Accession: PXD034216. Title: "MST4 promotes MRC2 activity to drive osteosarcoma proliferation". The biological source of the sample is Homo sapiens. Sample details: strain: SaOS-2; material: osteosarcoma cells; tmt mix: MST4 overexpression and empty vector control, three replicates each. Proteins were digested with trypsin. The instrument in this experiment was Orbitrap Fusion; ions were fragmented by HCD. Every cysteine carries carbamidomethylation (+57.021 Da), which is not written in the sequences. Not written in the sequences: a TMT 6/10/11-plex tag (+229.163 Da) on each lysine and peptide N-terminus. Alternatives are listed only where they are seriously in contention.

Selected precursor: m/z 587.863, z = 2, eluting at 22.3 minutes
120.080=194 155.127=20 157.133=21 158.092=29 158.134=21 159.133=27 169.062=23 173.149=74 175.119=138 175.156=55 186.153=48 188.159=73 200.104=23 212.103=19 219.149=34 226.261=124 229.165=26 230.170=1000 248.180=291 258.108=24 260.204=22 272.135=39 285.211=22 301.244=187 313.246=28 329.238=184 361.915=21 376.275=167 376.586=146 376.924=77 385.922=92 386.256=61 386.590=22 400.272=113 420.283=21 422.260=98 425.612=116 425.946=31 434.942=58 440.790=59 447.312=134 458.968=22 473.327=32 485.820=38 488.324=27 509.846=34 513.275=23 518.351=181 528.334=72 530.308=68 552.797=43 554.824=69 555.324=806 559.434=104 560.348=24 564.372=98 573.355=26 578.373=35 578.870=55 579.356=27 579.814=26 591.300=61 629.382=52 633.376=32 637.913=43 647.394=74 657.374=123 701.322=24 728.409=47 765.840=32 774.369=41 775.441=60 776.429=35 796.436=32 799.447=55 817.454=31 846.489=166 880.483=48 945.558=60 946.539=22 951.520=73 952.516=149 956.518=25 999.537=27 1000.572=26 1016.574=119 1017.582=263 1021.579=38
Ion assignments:
376.275  y(1)
447.312  y(2)
518.351  y(3)
647.394  y(4)
775.441  y(5)
846.489  y(6)
329.238  b(1)
400.272  b(2)
528.334  b(3)
657.374  b(4)
728.409  b(5)
799.447  b(6)
629.382  y(4)-H2O
301.244  a(1)
579.356  p-NH3 2+
230.170  cleaved tag
First choice: VAQEAAK (confidence 99%)
Formula: C46[13C]8H93N11[15N]2O15
Share of listed intensity explained: 35%
Measured neutral mass: 1173.711 Da
Stretches of unproven order: none